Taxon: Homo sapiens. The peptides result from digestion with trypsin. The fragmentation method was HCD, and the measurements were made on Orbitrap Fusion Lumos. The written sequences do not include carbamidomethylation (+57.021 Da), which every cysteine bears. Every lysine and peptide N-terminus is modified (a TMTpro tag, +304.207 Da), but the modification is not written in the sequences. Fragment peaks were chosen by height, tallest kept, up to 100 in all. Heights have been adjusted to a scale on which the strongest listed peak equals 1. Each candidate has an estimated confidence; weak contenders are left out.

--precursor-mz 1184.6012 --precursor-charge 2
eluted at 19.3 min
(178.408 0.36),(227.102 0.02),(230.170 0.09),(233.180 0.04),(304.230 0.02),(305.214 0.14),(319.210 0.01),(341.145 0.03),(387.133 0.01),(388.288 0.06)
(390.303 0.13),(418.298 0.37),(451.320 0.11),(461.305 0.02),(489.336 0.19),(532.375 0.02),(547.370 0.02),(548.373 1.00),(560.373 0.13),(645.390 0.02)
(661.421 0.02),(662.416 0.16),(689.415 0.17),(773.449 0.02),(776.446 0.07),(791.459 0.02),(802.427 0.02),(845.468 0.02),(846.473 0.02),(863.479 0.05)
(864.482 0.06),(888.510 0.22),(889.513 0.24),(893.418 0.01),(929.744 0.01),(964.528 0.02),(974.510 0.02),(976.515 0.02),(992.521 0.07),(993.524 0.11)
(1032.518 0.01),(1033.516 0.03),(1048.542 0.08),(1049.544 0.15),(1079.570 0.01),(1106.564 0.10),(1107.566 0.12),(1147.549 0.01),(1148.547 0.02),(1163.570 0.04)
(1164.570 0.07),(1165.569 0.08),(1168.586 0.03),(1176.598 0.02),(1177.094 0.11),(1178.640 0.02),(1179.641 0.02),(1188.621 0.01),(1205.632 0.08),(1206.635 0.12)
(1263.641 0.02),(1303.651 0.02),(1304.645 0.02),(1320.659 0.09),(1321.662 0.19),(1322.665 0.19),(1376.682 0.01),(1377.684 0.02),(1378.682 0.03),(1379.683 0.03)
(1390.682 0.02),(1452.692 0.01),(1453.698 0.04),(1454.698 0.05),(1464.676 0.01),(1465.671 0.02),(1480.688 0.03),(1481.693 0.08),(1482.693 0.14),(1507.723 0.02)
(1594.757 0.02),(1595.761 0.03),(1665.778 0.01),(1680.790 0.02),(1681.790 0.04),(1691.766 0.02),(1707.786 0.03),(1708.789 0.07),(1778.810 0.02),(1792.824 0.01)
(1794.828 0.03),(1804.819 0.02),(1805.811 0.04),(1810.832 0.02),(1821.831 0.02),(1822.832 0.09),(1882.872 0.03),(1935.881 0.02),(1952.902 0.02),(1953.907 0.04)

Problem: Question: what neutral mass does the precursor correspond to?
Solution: M = (m/z − 1.00728) × 2 = 2367.188 Da.

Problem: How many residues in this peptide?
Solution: Its length is 16 residues.

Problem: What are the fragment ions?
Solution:
451.32: y1+
548.37: y2+
662.42: y3+
791.46: y4+
888.51: y5+
1048.54: y6+
1163.57: y7+
1376.68: y9+
418.30: b1+
489.34: b2+
560.37: b3+
689.42: b4+
776.45: b5+
863.48: b6+
992.52: b7+
1106.56: b8+
1205.63: b9+
1320.66: b10+
1480.69: b11+
645.39: y3-NH3+
773.45: y4-H2O+
845.47: b6-H2O+
974.51: b7-H2O+
390.30: a1+
532.38: a3+
661.42: a4+
964.53: a7+
1452.69: a11+
227.10: internal-PE
341.15: internal-PEN
387.13: internal-CPE
305.21: whole tag
889.51: y5+ M+1
1107.57: b8+ M+1
1206.64: b9+ M+1
1377.68: y9+ M+1
1378.68: y9+ M+2
1379.68: y9+ M+3

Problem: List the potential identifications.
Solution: IAAESSENVDCPENPK (0.99)

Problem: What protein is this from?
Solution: Leucine-rich repeat flightless-interacting protein 1 (LRRFIP1, Q32MZ4), residues 634 to 649.

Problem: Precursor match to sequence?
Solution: Computed m/z 1184.6009, giving +0.2 ppm error.

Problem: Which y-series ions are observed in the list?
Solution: y1, y2, y3, y4, y5, y6, y7 and y9.